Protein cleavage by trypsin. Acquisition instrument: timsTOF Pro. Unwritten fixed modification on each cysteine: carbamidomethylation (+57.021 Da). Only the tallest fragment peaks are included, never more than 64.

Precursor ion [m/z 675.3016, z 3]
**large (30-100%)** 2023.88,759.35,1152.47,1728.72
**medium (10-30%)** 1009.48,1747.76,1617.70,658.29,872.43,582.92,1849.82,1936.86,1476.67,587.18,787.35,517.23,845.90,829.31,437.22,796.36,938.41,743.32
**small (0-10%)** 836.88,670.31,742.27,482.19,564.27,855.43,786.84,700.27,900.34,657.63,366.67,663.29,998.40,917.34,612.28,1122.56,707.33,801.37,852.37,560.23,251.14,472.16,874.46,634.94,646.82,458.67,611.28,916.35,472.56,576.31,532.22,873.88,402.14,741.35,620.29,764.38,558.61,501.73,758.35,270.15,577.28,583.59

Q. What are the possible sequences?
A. SSCHDLESVHLTHNEMK (99%)

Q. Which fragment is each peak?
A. b8^2 at 458.67; b4 at 472.16; b5 at 587.18; y5 at 658.29; b6 at 700.27; y6-H2O at 741.35; b13-H2O^2 at 743.32; y6 at 759.35; b7 at 829.31; y14-NH3^2 at 836.88; y7 at 872.43; b15^2 at 873.88; b8 at 916.35; y8 at 1009.48; b10 at 1152.47; b14 at 1617.70; b15-H2O at 1728.72; y15 at 1849.82; y16 at 1936.86; prec at 2023.88

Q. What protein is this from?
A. Transcobalamin-2-like (LOC113049414, A0A6P6K905, Carassius auratus), residues 103 to 119; it is shared, with other genes numbering 1.

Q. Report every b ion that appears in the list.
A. b4, b5, b6, b7, b8, b10, b14 and b15.

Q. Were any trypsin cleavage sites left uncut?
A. Missed sites: 0.

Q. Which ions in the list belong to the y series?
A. y5, y6, y7, y8, y15 and y16.